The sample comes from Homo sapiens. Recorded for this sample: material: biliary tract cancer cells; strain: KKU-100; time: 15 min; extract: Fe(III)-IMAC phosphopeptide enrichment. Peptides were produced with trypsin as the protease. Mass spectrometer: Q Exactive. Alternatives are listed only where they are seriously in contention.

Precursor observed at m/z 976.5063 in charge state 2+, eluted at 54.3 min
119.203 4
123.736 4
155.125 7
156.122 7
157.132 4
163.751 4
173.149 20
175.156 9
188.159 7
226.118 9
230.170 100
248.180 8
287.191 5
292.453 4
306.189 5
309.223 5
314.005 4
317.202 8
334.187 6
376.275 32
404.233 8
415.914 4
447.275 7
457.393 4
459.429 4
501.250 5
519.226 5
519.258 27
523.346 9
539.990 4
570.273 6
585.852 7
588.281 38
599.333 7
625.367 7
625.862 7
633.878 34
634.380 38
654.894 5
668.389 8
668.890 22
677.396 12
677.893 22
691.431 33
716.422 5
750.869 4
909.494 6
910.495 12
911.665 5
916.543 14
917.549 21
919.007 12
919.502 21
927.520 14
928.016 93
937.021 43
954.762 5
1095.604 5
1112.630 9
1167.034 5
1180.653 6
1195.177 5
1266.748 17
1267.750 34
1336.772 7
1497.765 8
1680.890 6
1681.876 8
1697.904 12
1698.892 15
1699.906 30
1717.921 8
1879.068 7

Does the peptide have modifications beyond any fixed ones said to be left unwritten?
Yes, this peptide has a TMT 6/10/11-plex tag on the N-terminus, phosphorylation on S4 and a TMT 6/10/11-plex tag on K13.

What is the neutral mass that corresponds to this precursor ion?
1950.998 Da, calculated as (m/z − 1.00728) × 2.

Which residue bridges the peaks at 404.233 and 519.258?
It works out to 115.025, which fits aspartate (D) (residue mass 115.027).

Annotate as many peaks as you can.
376.275 (y1); 523.346 (y2); 691.431 (y4); 916.543 (y6); 1266.748 (y9); 633.878 (y9++); 317.202 (b1); 404.233 (b2); 519.258 (b3); 625.367 (y9-NH3++); 668.389 (y10-H3PO4++); 501.250 (b3-H2O); 588.281 (b4-H3PO4); 927.520 (parent-H3PO4++); 230.170 (cleaved tag); 634.380 (y9++ M+1)

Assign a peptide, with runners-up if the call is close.
  (+229.16)-SSDS(+79.97)PPRPQPAFK(+229.16) 0.99

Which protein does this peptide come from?
Reticulon-4 (RTN4, Q9NQC3), residues 12 to 24.

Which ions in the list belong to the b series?
b1, b2 and b3.

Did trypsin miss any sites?
None.

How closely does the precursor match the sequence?
Against the calculated m/z of 976.5058, the error is +0.5 ppm.